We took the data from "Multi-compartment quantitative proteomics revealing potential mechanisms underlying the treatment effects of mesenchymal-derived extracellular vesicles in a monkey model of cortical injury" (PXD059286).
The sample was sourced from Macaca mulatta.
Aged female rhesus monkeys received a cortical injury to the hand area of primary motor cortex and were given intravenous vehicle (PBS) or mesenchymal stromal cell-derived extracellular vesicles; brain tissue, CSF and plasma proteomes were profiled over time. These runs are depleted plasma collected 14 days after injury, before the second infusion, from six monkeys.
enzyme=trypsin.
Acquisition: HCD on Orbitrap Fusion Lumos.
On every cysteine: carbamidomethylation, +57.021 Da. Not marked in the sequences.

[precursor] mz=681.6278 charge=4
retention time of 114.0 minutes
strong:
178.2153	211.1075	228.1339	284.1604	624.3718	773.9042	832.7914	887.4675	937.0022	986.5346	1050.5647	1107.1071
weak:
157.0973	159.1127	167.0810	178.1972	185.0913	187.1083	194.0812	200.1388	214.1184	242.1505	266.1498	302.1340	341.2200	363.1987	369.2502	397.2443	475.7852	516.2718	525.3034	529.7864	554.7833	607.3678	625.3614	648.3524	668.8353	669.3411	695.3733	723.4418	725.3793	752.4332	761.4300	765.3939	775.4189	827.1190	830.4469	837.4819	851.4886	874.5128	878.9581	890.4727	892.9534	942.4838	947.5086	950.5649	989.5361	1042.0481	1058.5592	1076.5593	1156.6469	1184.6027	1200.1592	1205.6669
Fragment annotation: 363.1987 -> y3; 554.7833 -> y9 2+; 668.8353 -> y11 2+; 725.3793 -> y12 2+; 773.9042 -> y13 2+; 516.2718 -> y13 3+; 830.4469 -> y14 2+; 887.4675 -> y15 2+; 937.0022 -> y16 2+; 986.5346 -> y17 2+; 1050.5647 -> y18 2+; 1107.1071 -> y19 2+; 1156.6469 -> y20 2+; 1200.1592 -> y21 2+; 832.7914 -> y22 3+; 228.1339 -> b2; 624.3718 -> b6; 752.4332 -> b7; 950.5649 -> b9; 765.3939 -> y13-NH3 2+; 878.9581 -> y15-NH3 2+; 1042.0481 -> y18-NH3 2+; 211.1075 -> b2-NH3; 200.1388 -> a2; 157.0973 -> int(PS-CO); 159.1127 -> int(SV-CO); 167.0810 -> int(PS-H2O); 185.0913 -> int(PS); 187.1083 -> int(SV); 214.1184 -> int(VN); 242.1505 -> int(LQ); 266.1498 -> int(PSV-H2O); 284.1604 -> int(PSV); 341.2200 -> int(VLQ); 397.2443 -> int(PSVL); 525.3034 -> int(PSVLQ); 669.3411 -> y11 2+ isotope
Proposed peptides: {"VQPSVLQVVNLPIVERSVCKDSTR": "99%"}
Mods: only the fixed ones; Monoisotopic mass: 2722.4800 Da; Matched intensity: 79%; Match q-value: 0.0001; Stretches of unproven order: V1-Q2, V14-E15, R16-D21, S22-R24